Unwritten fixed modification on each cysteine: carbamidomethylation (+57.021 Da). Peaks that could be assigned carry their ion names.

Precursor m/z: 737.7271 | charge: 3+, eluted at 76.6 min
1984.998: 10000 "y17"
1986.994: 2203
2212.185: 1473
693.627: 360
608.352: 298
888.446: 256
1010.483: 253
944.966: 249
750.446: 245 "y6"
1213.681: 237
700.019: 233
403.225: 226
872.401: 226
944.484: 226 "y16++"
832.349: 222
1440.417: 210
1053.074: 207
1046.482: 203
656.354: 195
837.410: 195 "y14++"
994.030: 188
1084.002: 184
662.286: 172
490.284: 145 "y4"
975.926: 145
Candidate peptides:
- IIPITSEMDGEKFFILTEK [0.90]
Mods: none; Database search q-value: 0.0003; Protein's organism: Flavobacterium johnsoniae; Measured neutral mass: 2210.159 Da

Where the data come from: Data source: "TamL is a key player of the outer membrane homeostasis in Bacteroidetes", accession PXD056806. This sample is of Flavobacterium johnsoniae origin. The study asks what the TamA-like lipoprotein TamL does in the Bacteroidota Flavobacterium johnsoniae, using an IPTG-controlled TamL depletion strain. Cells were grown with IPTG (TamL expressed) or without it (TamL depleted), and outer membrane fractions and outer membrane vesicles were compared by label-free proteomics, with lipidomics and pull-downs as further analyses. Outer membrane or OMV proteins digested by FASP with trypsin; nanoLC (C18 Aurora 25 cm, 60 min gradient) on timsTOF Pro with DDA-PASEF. Conditions of this sample: medium: CYE medium. The protein sample was treated with trypsin for digestion. The instrument was timsTOF Pro.